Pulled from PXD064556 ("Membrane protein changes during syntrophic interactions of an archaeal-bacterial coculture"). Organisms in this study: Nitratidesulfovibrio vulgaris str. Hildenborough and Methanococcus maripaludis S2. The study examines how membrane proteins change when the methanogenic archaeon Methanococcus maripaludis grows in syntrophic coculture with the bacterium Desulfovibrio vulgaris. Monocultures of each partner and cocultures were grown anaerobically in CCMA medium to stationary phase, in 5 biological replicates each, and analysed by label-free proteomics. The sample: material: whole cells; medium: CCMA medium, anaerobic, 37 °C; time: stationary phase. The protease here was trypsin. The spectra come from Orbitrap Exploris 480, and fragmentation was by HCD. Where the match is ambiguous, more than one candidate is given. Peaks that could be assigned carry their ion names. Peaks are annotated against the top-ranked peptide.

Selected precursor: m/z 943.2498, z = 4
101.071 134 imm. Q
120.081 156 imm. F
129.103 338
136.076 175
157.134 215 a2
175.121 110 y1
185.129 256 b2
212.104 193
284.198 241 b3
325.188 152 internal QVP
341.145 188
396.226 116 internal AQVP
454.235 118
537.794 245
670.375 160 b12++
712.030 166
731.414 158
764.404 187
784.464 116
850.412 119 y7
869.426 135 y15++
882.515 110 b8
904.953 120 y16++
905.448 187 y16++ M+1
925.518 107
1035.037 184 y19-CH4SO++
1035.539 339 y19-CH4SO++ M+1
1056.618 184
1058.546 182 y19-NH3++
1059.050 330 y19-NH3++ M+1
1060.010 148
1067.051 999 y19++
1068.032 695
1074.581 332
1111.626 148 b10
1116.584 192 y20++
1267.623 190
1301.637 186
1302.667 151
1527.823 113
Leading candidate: ALVMKPIETQLDAQVPNLAFAEENIAIKDDLM[+15.9949]GR (prob. 90%)
Modifications: oxidation on M32; Chemical formula: C165H273N43O53S2; Share of listed intensity explained: 53%; Protein: Pyruvate:ferredoxin oxidoreductase (poR, Q726T1); Protein positions: 760-793; Neutral mass: 3768.970 Da; Order taken from the database: A1-L2, M4-E8, T9-Q10, L11-D12, A13-Q14, P16-L18, F20-I27, K28-G33